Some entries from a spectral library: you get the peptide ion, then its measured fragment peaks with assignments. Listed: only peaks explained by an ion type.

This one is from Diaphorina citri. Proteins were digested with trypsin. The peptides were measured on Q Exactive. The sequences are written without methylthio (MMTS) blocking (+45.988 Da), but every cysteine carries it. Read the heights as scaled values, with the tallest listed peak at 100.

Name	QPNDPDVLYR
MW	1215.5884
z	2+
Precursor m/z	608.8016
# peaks
84.045 <7> [immonium Q-NH3]; 86.097 <23> [immonium L/I]; 87.056 <10> [immonium N]; 136.076 <21> [immonium Y]; 175.119 <24> [y1]; 208.108 <37> [b2-H2O]; 209.092 <16> [b2-NH3]; 213.086 <10> [int(DP)]; 230.077 <11> [int(ND)]; 312.156 <5> [int(PDV)]
321.156 <7> [y2-NH3]; 323.135 <15> [b3-NH3]; 338.182 <12> [y2]; 381.710 <11> [y6++]; 437.180 <32> [b4-H2O]; 438.164 <13> [b4-NH3]; 451.266 <21> [y3]; 550.335 <32> [y4]; 599.796 <76> [p-H2O++]; 665.363 <9> [y5]
762.414 <100> [y6]; 877.436 <6> [y7]; 991.477 <10> [y8]
//
Chance of being right: 99%